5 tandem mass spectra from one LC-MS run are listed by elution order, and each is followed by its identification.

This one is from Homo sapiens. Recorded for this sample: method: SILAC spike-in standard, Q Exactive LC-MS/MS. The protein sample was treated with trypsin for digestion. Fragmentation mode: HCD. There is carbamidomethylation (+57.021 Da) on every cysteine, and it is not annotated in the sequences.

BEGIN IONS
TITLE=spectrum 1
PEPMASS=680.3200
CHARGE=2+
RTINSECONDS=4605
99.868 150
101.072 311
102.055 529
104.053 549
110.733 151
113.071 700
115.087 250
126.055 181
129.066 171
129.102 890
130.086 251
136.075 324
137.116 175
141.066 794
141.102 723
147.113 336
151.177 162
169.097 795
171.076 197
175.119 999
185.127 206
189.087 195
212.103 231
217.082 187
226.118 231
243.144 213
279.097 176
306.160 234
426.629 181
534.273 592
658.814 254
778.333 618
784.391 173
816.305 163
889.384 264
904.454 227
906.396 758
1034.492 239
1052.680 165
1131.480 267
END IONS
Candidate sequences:
1) (carb)-PANKQEDEVMR [99%]
Chemical formula: C54H90N18O21S
Precursor neutral mass: 1358.625 Da
Order taken from the database: E6-D7, E8-V9
Fragment matches: immonium Q = 101.072 | immonium E = 102.055 | immonium M = 104.053 | a1 = 113.071 | b1 = 141.066 | y1 = 175.119 | b2 = 212.103 | internal NK = 243.144 | y2 = 306.160 | y4 = 534.273 | y6 = 778.333 | y7 = 906.396 | y8 = 1034.492

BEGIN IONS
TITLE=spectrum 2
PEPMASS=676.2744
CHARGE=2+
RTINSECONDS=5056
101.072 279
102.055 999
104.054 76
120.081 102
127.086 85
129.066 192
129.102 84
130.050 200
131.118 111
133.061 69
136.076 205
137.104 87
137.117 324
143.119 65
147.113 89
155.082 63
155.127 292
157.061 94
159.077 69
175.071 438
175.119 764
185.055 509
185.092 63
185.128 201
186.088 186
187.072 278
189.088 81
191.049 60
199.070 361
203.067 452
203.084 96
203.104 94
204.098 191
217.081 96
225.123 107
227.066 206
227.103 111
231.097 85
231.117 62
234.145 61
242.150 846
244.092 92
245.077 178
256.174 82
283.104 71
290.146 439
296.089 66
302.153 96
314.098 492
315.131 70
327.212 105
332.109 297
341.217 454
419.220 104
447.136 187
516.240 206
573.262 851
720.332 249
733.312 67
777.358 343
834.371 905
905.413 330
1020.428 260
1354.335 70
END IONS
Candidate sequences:
1) DSQ(deam)DAGGFGPEDR [99%]
Chemical formula: C54H78N16O25
Precursor neutral mass: 1350.534 Da
Order taken from the database: D1-S2, P10-E11
Fragment matches: internal AG-CO = 101.072 | immonium E = 102.055 | immonium F = 120.081 | internal GP-CO = 127.086 | internal AG = 129.066 | internal GP = 155.082 | internal DA-CO = 159.077 | a2 = 175.071 | y1 = 175.119 | b2-H2O = 185.055 | internal AGG = 186.088 | internal DA = 187.072 | internal SQ(deam)-CO = 189.088 | internal SQ(deam)-H2O = 199.070 | b2 = 203.067 | internal SQ(deam) = 217.081 | internal PE = 227.103 | internal DAG = 244.092 | internal Q(deam)D = 245.077 | y2 = 290.146 | b3-H2O = 314.098 | b3 = 332.109 | b4 = 447.136 | y4 = 516.240 | y5 = 573.262 | y6 = 720.332 | y7 = 777.358 | y8 = 834.371 | y9 = 905.413 | y10 = 1020.428

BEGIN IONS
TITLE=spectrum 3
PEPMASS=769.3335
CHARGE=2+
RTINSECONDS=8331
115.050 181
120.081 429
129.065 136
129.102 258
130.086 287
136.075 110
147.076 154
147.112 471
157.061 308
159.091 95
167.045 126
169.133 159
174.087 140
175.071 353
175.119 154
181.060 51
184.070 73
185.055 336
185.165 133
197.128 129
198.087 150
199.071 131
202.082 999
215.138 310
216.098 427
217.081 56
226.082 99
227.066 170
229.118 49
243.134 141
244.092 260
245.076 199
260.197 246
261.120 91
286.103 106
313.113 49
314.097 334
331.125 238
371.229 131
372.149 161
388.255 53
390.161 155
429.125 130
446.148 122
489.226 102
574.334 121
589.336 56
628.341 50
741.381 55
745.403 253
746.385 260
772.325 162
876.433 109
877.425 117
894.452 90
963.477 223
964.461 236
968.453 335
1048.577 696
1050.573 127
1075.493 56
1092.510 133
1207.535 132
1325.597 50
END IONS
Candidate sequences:
1) SNEDQSMGN(deam)WQIK [90%]
2) SNEDQ(deam)SMGNWQIK [10%]
The site of the modification is ambiguous.
Chemical formula: C63H96N18O25S
Precursor neutral mass: 1536.652 Da
Order taken from the database: S1-N2, G8-N9
Fragment matches, assuming the first: y1-H2O = 129.102 | y1-NH3 = 130.086 | y1 = 147.112 | immonium W = 159.091 | a2 = 174.087 | b2-H2O = 184.070 | b2-NH3 = 185.055 | b2 = 202.082 | y2 = 260.197 | b3-H2O = 313.113 | b3-NH3 = 314.097 | b3 = 331.125 | y3-NH3 = 371.229 | y3 = 388.255 | b4-NH3 = 429.125 | b4 = 446.148 | y4 = 574.334 | y6 = 746.385 | y7 = 877.425 | y8 = 964.461 | y9-NH3 = 1075.493 | y9 = 1092.510 | y10 = 1207.535

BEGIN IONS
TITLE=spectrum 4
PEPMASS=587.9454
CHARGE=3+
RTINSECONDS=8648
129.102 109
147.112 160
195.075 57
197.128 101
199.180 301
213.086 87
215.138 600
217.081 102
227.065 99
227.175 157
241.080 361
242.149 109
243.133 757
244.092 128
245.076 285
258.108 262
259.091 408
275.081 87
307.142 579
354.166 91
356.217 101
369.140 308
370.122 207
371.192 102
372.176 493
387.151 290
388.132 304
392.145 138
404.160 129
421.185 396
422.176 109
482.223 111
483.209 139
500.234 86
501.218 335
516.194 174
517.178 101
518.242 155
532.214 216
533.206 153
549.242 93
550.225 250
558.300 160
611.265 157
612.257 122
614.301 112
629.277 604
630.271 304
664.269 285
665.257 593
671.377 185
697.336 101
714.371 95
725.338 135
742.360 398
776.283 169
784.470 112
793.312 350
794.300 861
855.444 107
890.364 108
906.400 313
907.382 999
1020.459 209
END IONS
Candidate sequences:
1) LEEEQIILEDQ(deam)NCK [90%]
2) LEEEQIILEDQN(deam)CK [10%]
The site of the modification is ambiguous.
Chemical formula: C73H120N18O30S
Precursor neutral mass: 1760.814 Da
Order taken from the database: L1-E2
Fragment matches, assuming the first: y1-H2O = 129.102 | y1 = 147.112 | internal II-CO = 199.180 | a2 = 215.138 | internal ED-CO = 217.081 | internal ED-H2O = 227.065 | internal II = 227.175 | internal EE-H2O = 241.080 | internal QI = 242.149 | b2 = 243.133 | internal Q(deam)N = 244.092 | internal ED = 245.076 | internal EQ = 258.108 | internal EE = 259.091 | internal NC = 275.081 | y2 = 307.142 | b3-H2O = 354.166 | internal ILE = 356.217 | internal EEQ-H2O = 369.140 | internal EEE-H2O = 370.122 | internal EQI = 371.192 | b3 = 372.176 | internal EEQ = 387.151 | internal EEE = 388.132 | y3-NH3 = 404.160 | y3 = 421.185 | b4-H2O = 483.209 | internal EEQI = 500.234 | b4 = 501.218 | internal EEEQ = 516.194 | y4-H2O = 532.214 | y4-NH3 = 533.206 | y4 = 550.225 | b5-H2O = 611.265 | b5 = 629.277 | y5 = 665.257 | b6-NH3 = 725.338 | b6 = 742.360 | y6-H2O = 776.283 | y6 = 794.300 | b7 = 855.444 | y7 = 907.382 | y8 = 1020.459

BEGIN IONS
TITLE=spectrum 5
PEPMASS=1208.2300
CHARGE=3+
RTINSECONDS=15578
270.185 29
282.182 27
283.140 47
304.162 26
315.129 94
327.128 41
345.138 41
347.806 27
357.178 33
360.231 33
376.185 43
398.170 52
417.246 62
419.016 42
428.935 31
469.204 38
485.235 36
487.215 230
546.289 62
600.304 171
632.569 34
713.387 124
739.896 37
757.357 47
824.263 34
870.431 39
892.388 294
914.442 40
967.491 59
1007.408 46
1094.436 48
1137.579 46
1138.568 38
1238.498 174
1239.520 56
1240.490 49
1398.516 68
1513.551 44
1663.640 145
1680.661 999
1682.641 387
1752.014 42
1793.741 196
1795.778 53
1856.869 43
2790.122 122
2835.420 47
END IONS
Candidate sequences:
1) DQTAALLNSAGLGAADLFVLPANCGSSDGCEELER selected as M+1 [90%]
Chemical formula: C150H241N43O57S2
Precursor neutral mass: 3621.668 Da (M+1 peak)
Order taken from the database: D1-T3, N8-V19, P21-N23, G25-S26, G29-E31, E34-R35
Fragment matches: internal LPA = 282.182 | internal PAN = 283.140 | y2 = 304.162 | internal GAAD = 315.129 | b3-H2O = 327.128 | b3 = 345.138 | internal LFV = 360.231 | internal DLF = 376.185 | b4-H2O = 398.170 | y3 = 417.246 | b5-H2O = 469.204 | b5 = 487.215 | y4 = 546.289 | b6 = 600.304 | b7 = 713.387 | y7 = 892.388 | b10-H2O = 967.491 | y8 = 1007.408 | y9 = 1094.436 | b12-H2O = 1137.579 | b12-NH3 = 1138.568 | y11 = 1238.498 | y12 = 1398.516 | y15-NH3 = 1663.640 | y15 = 1680.661 | y16 = 1793.741